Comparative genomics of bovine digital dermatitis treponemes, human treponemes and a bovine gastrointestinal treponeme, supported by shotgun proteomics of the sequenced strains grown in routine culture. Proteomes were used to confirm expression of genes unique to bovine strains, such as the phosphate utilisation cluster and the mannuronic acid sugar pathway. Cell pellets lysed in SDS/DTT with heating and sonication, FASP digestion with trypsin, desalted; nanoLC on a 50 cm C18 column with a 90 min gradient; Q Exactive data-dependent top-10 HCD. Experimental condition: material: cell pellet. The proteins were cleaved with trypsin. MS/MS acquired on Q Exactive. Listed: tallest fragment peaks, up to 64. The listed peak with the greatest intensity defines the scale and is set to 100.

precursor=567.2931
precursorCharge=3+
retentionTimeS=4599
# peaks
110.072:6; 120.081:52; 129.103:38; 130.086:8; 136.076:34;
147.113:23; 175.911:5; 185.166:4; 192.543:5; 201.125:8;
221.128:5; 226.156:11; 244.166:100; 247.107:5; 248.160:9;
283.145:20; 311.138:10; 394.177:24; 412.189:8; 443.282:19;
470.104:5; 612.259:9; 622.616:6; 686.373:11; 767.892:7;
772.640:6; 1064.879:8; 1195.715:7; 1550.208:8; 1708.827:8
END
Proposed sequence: FYTFINDIVDLDPK
P(correct): 0.90
Mods: none | Theoretical neutral mass: 1698.8505 Da | Intensity explained: 73% | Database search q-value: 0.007 | Source protein: Transcription elongation factor GreA (greA, A0A0B7GV08) | Position in protein: 694-707 | Neutral mass: 1698.857 Da
Interpreted peaks: 244.166 y2 | 120.081 F immonium | 129.103 y1-H2O | 136.076 Y immonium | 394.177 b3-H2O | 147.113 y1 | 283.145 a2 | 686.373 y6 | 226.156 y2-H2O | 311.138 b2 | 130.086 y1-NH3 | 412.189 b3 | 767.892 y13-H2O++